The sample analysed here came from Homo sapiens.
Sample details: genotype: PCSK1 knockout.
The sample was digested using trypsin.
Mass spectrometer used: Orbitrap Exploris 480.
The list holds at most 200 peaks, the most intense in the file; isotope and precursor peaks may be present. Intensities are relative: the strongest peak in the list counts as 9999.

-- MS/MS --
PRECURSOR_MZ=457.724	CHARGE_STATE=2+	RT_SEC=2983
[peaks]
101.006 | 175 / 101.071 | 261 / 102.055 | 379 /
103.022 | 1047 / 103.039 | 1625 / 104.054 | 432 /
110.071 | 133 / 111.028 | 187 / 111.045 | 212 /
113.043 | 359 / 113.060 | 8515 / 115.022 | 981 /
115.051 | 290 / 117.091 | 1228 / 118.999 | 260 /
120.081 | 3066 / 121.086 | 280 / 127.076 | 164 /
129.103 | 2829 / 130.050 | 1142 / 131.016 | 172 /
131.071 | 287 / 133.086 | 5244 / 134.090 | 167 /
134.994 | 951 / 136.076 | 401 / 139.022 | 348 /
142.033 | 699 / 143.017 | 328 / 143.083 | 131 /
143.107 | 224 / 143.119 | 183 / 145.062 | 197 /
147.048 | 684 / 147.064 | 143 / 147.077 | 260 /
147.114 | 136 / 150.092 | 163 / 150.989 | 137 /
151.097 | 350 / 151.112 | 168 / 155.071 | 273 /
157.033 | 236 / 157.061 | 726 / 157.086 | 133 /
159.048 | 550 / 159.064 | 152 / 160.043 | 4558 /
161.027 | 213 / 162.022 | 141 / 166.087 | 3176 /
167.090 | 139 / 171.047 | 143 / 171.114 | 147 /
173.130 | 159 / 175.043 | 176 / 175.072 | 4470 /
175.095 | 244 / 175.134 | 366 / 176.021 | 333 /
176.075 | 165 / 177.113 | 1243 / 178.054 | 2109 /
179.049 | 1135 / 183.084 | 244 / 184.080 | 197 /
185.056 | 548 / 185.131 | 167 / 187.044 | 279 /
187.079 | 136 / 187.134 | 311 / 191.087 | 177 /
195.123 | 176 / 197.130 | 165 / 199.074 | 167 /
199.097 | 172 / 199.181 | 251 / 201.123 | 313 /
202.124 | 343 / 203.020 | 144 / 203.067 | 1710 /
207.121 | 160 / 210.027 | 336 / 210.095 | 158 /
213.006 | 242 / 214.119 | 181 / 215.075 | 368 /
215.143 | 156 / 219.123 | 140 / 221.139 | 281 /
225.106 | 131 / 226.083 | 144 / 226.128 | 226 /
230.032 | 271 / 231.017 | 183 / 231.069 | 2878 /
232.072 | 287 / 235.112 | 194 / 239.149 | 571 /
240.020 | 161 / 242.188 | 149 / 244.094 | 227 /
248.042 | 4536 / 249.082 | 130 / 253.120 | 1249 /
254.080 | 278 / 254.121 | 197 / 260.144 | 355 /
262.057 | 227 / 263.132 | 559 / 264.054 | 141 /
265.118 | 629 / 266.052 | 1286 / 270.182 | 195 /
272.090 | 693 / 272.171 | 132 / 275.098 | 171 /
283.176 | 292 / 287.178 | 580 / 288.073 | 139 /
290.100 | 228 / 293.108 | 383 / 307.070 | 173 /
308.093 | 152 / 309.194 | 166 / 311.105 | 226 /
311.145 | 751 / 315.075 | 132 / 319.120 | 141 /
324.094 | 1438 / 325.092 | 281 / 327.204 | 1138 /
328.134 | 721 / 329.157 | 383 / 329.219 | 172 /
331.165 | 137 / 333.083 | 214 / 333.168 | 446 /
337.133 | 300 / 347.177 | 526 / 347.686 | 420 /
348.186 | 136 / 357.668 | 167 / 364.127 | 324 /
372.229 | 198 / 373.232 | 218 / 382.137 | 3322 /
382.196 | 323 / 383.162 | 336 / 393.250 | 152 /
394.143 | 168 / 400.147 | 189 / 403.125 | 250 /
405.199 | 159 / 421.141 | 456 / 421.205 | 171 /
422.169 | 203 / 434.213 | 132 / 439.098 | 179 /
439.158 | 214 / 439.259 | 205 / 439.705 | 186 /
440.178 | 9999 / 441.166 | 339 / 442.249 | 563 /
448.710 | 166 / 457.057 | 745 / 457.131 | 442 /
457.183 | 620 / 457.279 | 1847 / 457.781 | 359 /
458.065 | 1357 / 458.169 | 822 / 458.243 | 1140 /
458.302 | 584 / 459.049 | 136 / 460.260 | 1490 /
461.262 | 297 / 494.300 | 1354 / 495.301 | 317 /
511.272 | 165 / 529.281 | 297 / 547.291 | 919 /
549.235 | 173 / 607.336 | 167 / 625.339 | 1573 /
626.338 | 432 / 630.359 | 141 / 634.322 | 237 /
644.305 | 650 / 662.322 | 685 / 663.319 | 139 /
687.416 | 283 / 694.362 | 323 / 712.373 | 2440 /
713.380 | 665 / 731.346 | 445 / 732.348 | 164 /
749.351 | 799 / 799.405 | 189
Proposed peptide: DSSMKLSF (95%)
Modifications: none; Molecular formula: C39H63N9O14S; Calculated monoisotopic mass: 913.4215 Da; Matched intensity: 23%; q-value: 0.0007; Protein: Chromogranin-A (CHGA, P10645); Location: 369-376; Observed mass: 913.433 Da; Cleavage: one end was not made by the enzyme
Ions assigned:
* 104.054 = immonium M
* 120.081 = immonium F
* 121.086 = immonium F 13C
* 166.087 = y1
* 167.090 = y1 13C
* 175.072 = a2
* 185.056 = b2-H2O
* 203.067 = b2
* 253.120 = y2
* 254.121 = y2 13C
* 272.090 = b3-H2O
* 290.100 = b3
* 329.219 = internal KLS
* 347.177 = internal SMK
* 347.686 = y6-H2O(2+)
* 348.186 = y6-H2O(2+) 13C
* 421.141 = b4
* 460.260 = internal SMKL
* 461.262 = internal SMKL 13C
* 494.300 = y4
* 495.301 = y4 13C
* 549.235 = b5
* 607.336 = y5-H2O
* 625.339 = y5
* 626.338 = y5 13C
* 634.322 = a6
* 644.305 = b6-H2O
* 662.322 = b6
* 694.362 = y6-H2O
* 712.373 = y6
* 713.380 = y6 13C
* 731.346 = b7-H2O
* 732.348 = b7-H2O 13C
* 749.351 = b7
* 799.405 = y7